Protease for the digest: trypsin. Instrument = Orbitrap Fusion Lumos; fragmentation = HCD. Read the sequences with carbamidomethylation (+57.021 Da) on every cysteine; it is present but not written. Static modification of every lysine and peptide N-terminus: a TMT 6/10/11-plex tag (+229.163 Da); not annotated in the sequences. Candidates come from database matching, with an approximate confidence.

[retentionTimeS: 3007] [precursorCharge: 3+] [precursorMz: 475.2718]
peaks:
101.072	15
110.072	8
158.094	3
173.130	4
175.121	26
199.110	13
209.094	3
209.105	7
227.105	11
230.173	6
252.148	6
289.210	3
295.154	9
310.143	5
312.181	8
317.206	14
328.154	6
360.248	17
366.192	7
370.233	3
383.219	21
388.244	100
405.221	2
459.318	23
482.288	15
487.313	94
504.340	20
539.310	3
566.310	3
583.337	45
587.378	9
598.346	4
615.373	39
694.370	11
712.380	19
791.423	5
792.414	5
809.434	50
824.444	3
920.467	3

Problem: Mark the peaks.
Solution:
175.121 → y1
312.181 → y2
383.219 → y3
482.288 → y4
583.337 → y5
712.380 → y6
809.434 → y7
405.221 → y7^2
317.206 → b1
388.244 → b2
487.313 → b3
615.373 → b4
158.094 → y1-NH3
295.154 → y2-NH3
366.192 → y3-NH3
566.310 → y5-NH3
694.370 → y6-H2O
791.423 → y7-H2O
792.414 → y7-NH3
920.467 → y8-NH3
370.233 → b2-H2O
598.346 → b4-NH3
824.444 → b6-NH3
289.210 → a1
360.248 → a2
459.318 → a3
587.378 → a4
199.110 → internal PE-CO
209.094 → internal PE-H2O
209.105 → internal AH
227.105 → internal PE
310.143 → internal PET-H2O
328.154 → internal PET
101.072 → imm Q
110.072 → imm H
230.173 → cleaved tag

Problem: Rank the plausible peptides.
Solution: SAVQPETVAHR
Assignment confidence: 99%